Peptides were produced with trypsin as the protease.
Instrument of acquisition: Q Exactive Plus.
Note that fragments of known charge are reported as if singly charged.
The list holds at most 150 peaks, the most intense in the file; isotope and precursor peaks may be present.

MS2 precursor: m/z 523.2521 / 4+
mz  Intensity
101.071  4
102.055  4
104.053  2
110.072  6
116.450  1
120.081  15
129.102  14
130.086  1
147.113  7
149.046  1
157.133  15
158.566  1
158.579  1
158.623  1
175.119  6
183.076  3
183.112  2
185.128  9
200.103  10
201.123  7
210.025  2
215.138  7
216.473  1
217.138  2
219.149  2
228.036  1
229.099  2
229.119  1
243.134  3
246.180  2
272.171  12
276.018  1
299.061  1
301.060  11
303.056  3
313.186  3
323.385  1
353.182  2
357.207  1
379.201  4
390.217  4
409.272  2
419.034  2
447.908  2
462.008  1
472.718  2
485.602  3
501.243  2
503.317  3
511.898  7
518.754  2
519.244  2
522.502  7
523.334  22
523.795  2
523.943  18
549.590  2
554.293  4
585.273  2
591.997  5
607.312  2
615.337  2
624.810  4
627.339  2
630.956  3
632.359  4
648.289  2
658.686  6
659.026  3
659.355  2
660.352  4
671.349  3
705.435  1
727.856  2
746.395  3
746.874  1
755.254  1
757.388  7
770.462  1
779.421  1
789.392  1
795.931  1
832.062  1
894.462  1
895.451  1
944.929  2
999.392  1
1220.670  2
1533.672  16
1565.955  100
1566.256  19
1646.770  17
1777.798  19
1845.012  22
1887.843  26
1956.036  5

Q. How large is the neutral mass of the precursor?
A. 2088.979 Da, which is the difference m/z − 1.00728 multiplied by 4.

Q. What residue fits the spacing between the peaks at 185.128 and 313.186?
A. The interval measures 128.058 and matches glutamine (Q), residue mass 128.059.

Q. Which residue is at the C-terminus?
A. Lysine (K).

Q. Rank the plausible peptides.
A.
#1 LAQMISDHNDADFEEKVK (0.99)

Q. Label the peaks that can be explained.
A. 147.113 -> y1, 246.180 -> y2, 503.317 -> y4, 632.359 -> y5, 779.421 -> y6, 390.217 -> y6(2+), 894.462 -> y7, 1533.672 -> y13, 511.898 -> y13(3+), 1646.770 -> y14, 549.590 -> y14(3+), 1777.798 -> y15, 185.128 -> b2, 313.186 -> b3, 129.102 -> y1-H2O, 130.086 -> y1-NH3, 615.337 -> y5-NH3, 1887.843 -> y16-H2O, 157.133 -> a2, 101.071 -> immonium Q, 102.055 -> immonium E, 104.053 -> immonium M, 110.072 -> immonium H, 120.081 -> immonium F

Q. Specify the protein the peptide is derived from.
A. Ubiquitin-associated protein 2-like (UBAP2L, Q14157), residues 38 to 55.

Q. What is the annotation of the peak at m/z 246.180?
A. Peak at m/z 246.180, assigned y2: the last 2 residues (VK), charge 1+.